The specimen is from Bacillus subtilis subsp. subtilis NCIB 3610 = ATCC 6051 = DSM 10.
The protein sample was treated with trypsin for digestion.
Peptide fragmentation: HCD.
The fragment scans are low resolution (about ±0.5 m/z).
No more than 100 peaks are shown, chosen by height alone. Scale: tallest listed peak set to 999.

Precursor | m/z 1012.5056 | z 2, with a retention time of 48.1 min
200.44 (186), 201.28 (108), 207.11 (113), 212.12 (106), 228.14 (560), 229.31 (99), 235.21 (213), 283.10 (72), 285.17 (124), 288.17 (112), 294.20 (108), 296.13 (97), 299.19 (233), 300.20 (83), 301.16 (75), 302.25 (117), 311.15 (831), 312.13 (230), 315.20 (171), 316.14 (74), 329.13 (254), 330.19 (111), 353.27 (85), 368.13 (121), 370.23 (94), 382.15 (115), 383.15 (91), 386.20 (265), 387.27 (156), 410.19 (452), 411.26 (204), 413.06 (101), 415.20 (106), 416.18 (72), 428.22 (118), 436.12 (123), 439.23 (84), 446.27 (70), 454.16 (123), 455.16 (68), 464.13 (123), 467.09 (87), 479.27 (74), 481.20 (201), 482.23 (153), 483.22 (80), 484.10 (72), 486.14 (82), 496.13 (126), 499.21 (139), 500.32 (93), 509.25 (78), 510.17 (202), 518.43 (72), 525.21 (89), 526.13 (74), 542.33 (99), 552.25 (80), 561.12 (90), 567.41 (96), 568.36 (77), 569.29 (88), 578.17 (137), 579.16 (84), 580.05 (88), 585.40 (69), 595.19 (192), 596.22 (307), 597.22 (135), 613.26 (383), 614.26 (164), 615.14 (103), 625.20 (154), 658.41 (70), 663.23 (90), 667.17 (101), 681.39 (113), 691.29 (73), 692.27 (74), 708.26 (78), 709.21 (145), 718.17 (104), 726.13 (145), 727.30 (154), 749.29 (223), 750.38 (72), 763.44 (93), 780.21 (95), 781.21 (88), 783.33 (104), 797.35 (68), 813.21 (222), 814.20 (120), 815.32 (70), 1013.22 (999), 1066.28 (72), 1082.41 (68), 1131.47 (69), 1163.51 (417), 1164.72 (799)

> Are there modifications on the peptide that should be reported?
Yes - oxidation on M16.

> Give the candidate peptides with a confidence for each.
NITVNAIAPGFISTDM[Oxidation]TDK
How sure: 99%
Alternatives: none close

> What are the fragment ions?
- y4, 510.17
- y5, 625.20
- y7, 813.21
- b2, 228.14
- b3, 329.13
- b4, 428.22
- b5, 542.33
- b6, 613.26
- b8, 797.35
- b3-H2O, 311.15
- b4-H2O, 410.19
- b5-NH3, 525.21
- b6-H2O, 595.19
- b6-NH3, 596.22
- y6-NH3 or b7-NH3, 709.21
- b6-NH3 isotope, 597.22
- b6 isotope, 614.26
- y7 isotope, 814.20

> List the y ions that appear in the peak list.
y4, y5 and y7.

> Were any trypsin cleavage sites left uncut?
There are none.

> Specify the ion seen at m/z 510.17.
The peak at m/z 510.17 comes from y4, that is, the last 4 residues (MTDK), charge 1+.